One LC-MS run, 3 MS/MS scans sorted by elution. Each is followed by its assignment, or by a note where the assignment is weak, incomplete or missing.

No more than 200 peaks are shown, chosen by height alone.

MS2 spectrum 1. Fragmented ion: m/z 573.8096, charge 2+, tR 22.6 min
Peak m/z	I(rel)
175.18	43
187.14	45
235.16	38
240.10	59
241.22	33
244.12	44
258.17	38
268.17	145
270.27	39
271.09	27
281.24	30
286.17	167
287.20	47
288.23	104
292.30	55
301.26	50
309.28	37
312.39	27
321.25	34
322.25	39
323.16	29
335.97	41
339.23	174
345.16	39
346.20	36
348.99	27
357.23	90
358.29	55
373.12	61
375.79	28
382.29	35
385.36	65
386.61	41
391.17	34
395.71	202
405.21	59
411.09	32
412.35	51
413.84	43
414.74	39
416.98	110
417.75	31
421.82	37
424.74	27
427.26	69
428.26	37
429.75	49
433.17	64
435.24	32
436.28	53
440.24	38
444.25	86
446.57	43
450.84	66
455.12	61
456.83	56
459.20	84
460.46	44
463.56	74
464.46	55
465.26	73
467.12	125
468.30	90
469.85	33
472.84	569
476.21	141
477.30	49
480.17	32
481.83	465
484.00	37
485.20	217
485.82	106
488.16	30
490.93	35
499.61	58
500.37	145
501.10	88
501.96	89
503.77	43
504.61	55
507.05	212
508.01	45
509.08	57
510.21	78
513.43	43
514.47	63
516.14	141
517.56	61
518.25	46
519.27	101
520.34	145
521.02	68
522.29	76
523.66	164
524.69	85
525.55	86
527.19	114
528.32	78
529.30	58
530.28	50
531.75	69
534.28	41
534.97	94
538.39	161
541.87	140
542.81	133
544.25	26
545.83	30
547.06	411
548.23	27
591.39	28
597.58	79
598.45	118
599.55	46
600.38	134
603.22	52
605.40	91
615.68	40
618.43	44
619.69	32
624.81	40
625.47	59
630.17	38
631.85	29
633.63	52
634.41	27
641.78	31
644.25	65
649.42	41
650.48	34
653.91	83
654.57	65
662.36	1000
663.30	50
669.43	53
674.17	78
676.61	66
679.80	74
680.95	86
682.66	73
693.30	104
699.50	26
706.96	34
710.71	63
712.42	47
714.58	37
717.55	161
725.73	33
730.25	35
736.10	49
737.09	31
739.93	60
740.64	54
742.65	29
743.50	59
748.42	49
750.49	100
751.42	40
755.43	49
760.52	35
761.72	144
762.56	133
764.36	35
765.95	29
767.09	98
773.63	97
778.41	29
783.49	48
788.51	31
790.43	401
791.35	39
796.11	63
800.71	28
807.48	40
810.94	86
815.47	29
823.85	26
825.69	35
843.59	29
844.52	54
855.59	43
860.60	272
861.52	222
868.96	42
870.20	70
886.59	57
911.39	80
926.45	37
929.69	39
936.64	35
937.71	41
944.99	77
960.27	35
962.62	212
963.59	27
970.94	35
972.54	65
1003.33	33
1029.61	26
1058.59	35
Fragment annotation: 175.18 (y(1)), 268.17 (b(3)-H2O), 286.17 (b(3)), 288.23 (y(2)), 339.23 (b(4)-H2O), 357.23 (b(4)), 395.71 (y(7)(2+)), 472.84 (y(9)-H2O(2+)), 481.83 (y(9)(2+)), 485.20 (b(5)), 538.39 (y(10)(2+)), 605.40 (y(5)), 662.36 (y(6)), 663.30 (y(6) isotope), 790.43 (y(7)), 791.35 (y(7) isotope), 962.62 (y(9)), 963.59 (y(9) isotope), 972.54 (b(10))
Putative IDs:
1) ALTAQGTSELR - almost certain, 99%
Chemical formula: C47H83N15O18
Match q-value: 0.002

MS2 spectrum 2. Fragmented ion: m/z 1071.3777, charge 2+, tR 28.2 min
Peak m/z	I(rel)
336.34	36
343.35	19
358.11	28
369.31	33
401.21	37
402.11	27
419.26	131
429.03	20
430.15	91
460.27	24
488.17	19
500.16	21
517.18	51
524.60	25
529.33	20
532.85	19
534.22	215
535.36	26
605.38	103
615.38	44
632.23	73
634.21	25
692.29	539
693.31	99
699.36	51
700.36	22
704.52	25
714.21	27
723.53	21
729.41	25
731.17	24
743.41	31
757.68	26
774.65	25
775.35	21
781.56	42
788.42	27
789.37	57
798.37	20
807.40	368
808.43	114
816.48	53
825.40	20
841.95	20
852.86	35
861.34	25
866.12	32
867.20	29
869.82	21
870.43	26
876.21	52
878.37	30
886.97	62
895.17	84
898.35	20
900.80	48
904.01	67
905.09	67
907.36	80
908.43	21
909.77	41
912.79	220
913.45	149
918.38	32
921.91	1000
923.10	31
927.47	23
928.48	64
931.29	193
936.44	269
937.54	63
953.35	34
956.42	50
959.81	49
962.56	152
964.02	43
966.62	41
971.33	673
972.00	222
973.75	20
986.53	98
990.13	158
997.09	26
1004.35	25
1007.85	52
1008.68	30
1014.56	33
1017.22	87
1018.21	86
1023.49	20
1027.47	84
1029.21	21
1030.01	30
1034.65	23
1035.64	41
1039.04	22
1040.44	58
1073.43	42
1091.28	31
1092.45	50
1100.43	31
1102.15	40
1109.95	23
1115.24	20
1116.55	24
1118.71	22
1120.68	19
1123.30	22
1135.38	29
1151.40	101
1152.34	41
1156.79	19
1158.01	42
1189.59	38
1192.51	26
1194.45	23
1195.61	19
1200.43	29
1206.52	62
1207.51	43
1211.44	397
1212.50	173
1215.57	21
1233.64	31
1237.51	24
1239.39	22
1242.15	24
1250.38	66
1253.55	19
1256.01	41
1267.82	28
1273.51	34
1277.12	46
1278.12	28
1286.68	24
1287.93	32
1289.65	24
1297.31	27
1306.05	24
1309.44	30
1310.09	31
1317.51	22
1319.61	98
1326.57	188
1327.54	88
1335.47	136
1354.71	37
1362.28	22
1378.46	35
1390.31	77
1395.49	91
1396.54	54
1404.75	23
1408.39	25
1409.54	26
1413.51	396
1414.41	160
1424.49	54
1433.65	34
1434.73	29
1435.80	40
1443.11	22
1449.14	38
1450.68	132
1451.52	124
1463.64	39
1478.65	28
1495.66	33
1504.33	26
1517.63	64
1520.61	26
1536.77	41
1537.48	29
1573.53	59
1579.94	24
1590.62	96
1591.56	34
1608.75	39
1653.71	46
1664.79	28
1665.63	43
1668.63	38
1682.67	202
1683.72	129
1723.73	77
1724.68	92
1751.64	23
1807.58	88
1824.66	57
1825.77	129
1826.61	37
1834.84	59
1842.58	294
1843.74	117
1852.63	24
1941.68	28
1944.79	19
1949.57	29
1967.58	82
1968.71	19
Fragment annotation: 401.21 (y(3)-H2O), 419.26 (y(3)), 460.27 (b(4)), 529.33 (a(5)), 534.22 (y(4)), 535.36 (y(4) isotope), 605.38 (y(5)), 692.29 (y(6)), 693.31 (y(6) isotope), 729.41 (b(7)), 788.42 (a(8)), 789.37 (y(7)-H2O), 798.37 (b(8)-H2O), 807.40 (y(7)), 808.43 (y(7) isotope), 912.79 (y(16)-H2O(2+)), 918.38 (y(8)-H2O), 921.91 (y(16)(2+)), 931.29 (b(9)), 936.44 (y(8)), 937.54 (y(8) isotope), 962.56 (y(17)-H2O(2+)), 971.33 (y(17)(2+)), 1073.43 (b(10)-H2O), 1194.45 (y(10)-NH3), 1195.61 (y(10)-NH3 isotope), 1206.52 (b(11)), 1207.51 (b(11) isotope), 1211.44 (y(10)), 1212.50 (y(10) isotope), 1309.44 (y(11)-NH3), 1317.51 (b(12)-H2O), 1326.57 (y(11)), 1327.54 (y(11) isotope), 1335.47 (b(12)), 1395.49 (y(12)-H2O), 1413.51 (y(12)), 1414.41 (y(12) isotope), 1520.61 (b(14)-NH3), 1537.48 (b(14)), 1590.62 (b(15)-H2O), 1682.67 (y(15)), 1683.72 (y(15) isotope), 1842.58 (y(16)), 1843.74 (y(16) isotope), 1852.63 (b(17)), 1941.68 (y(17)), 1967.58 (b(18)), 1968.71 (b(18) isotope)
Putative IDs:
1) SLVC[+57.0215]N[-17.0265]GDSDC[+57.0215]DEDSADEDR - more likely than not, 70%

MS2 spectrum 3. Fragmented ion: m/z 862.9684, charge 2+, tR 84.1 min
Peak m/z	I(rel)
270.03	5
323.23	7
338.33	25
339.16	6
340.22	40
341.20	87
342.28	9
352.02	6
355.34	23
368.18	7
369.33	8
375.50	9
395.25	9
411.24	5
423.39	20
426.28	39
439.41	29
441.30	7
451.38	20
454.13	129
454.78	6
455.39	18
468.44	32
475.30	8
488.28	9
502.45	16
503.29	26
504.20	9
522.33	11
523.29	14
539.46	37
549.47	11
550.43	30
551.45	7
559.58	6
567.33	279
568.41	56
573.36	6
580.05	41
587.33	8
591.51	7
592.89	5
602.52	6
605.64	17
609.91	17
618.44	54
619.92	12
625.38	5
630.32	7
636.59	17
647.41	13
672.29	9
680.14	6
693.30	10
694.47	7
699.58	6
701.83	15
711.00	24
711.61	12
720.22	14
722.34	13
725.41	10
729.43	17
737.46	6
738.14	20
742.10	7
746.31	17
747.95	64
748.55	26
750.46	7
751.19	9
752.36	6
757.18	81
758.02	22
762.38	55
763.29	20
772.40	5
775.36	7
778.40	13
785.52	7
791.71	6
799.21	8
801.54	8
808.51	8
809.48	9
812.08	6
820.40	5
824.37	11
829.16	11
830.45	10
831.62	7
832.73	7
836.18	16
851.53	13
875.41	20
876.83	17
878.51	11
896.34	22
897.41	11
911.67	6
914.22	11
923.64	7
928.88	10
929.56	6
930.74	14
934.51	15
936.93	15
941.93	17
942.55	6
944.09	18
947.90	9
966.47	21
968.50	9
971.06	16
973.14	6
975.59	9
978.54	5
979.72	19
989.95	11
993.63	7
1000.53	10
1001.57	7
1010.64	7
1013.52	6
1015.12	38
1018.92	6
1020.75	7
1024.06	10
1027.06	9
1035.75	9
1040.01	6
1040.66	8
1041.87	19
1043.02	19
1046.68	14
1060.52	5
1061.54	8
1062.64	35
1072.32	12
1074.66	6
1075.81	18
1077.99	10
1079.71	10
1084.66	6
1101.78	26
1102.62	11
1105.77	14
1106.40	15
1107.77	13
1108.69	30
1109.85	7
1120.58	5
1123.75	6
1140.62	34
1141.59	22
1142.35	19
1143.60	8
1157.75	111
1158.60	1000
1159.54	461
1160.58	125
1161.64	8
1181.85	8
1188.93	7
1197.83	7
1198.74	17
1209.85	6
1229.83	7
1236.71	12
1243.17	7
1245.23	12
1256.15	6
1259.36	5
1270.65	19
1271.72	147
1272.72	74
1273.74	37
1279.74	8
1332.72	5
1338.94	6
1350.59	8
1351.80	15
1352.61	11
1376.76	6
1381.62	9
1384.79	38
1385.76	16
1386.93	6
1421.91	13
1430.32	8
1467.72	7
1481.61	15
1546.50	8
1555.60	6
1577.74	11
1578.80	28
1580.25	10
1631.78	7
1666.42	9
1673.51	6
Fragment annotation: 341.20 (b(3)), 426.28 (a(4)), 454.13 (b(4)), 503.29 (y(4)), 504.20 (y(4) isotope), 539.46 (a(5)), 550.43 (b(5)-NH3), 551.45 (b(5)-NH3 isotope), 567.33 (b(5)), 568.41 (b(5) isotope), 580.05 (y(9)(2+)), 618.44 (y(5)), 747.95 (y(12)-H2O(2+)), 757.18 (y(12)(2+)), 1140.62 (y(9)-H2O), 1158.60 (y(9)), 1159.54 (y(9) isotope), 1271.72 (y(10)), 1272.72 (y(10) isotope), 1384.79 (y(11)), 1385.76 (y(11) isotope), 1578.80 (b(13))
Putative IDs:
1) IVQILPWEQN[+0.9840]EQVK - highly likely, 90%
Chemical formula: C79H125N19O24

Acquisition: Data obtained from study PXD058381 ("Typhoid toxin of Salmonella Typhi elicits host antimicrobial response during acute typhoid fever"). The sample comes from Homo sapiens. Plasma immunodepleted of 14 abundant proteins (MARS-14), acetone precipitated, S-Trap trypsin digestion; nanoLC (125 min gradient, C18) on Orbitrap Elite, label-free quantification with MaxQuant. Conditions of this sample: material: blood plasma, immunodepleted of 14 abundant proteins. Digestion of the proteins employed trypsin. Which instrument and fragmentation? LTQ Orbitrap Elite and CID. Fragments were measured at unit resolution, so match them within 0.5 m/z.